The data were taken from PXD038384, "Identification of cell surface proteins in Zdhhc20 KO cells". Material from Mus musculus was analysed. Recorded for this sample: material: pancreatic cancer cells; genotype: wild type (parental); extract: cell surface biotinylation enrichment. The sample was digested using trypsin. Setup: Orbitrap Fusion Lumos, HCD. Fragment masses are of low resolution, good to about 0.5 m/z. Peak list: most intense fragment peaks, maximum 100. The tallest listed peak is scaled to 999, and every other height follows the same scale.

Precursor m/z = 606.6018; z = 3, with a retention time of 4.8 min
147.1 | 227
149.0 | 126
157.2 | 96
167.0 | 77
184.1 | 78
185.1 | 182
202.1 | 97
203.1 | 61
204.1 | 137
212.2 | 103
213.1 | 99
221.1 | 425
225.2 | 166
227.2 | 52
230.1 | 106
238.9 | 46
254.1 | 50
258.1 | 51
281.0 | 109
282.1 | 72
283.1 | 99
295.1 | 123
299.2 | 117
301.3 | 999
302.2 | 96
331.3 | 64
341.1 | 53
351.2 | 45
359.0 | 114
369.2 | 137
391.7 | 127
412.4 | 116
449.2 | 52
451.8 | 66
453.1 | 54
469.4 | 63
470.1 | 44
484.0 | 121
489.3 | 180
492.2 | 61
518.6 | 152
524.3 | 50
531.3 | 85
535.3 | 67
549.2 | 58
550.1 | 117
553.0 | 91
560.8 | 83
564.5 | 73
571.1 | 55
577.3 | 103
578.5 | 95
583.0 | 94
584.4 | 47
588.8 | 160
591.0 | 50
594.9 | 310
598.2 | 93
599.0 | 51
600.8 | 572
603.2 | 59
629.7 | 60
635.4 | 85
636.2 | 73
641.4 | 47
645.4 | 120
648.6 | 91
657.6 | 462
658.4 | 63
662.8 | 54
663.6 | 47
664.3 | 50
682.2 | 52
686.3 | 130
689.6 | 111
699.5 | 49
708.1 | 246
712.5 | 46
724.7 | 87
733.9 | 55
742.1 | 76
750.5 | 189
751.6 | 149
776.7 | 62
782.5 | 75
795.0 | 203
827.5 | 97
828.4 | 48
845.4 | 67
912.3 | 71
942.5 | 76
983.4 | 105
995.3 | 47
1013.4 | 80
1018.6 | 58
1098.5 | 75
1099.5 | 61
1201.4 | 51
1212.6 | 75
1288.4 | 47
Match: QTSSTTNDSNHNTEPGK
Match confidence: high
Also possible: -
Formula: C70H112N24O33
Backbone bonds with an ion: 13 of 16
Protein: Tumor necrosis factor receptor superfamily member 10B (Tnfrsf10b, Q9QZM4)
Residues: 235-251
Organism: Mus musculus
Marked peaks:
147.1,y1
204.1,y2
301.3,y3
531.3,y5
645.4,y6
782.5,y7
391.7,y7²⁺
983.4,y9
492.2,y9²⁺
1098.5,y10
550.1,y10²⁺
1212.6,y11
657.6,y12²⁺
708.1,y13²⁺
795.0,y15²⁺
845.4,y16²⁺
230.1,b2
518.6,b10²⁺
283.1,y3-H2O
212.2,b2-H2O
299.2,b3-H2O
635.4,b12-H2O²⁺
750.5,b14-H2O²⁺
827.5,b16-H2O²⁺
202.1,a2
600.8,parent-H2O³⁺
1099.5,y10+i